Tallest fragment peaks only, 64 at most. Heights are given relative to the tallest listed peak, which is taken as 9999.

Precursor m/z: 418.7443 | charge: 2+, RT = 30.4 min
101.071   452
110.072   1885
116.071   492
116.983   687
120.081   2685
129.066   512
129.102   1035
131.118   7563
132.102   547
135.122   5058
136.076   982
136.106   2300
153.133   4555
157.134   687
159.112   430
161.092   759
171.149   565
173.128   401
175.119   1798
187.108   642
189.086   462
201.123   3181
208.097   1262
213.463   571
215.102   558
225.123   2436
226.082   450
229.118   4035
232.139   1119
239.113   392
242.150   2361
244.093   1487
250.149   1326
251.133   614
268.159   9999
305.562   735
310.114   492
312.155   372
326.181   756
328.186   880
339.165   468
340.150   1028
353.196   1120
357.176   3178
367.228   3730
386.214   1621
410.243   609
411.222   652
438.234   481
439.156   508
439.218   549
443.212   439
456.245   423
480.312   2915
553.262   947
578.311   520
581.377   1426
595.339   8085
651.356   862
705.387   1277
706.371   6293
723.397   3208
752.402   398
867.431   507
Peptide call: LQDLVDK(+6)
Assignment confidence: firm
Chemical formula: C30[13C]6H63N9O13 | Observed mass: 835.474 Da | Order not shown by the fragments: none
Peak labels:
101.071 → imm(Q)
135.122 → y1-H2O
136.106 → y1-NH3
153.133 → y1
187.108 → int. VD-CO
201.123 → int. DL-CO
215.102 → int. VD
225.123 → b2-NH3
229.118 → int. DL
242.150 → b2
244.093 → int. QD
250.149 → y2-H2O
251.133 → y2-NH3
268.159 → y2
328.186 → int. DLV
339.165 → b3-H2O
340.150 → b3-NH3
353.196 → y6-H2O^2
357.176 → b3
367.228 → y3
443.212 → int. DLVD
456.245 → int. QDLV
480.312 → y4
578.311 → y5-NH3
595.339 → y5
705.387 → y6-H2O
706.371 → y6-NH3
723.397 → y6

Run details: Origin (species): Mus musculus. Male mice were fed a heavy-lysine SILAC diet for 3-week pulses at different ages (weaning to 7 weeks, with or without a 3-week light chase; 12–15 weeks; 42–45 weeks). The study measured new protein incorporation into cartilage, bone, skin and plasma to follow proteome turnover during skeletal growth and ageing. Conditions of this sample: treatment: pulsed SILAC heavy lysine diet. Digestion: trypsin. Precursor fragmentation: HCD.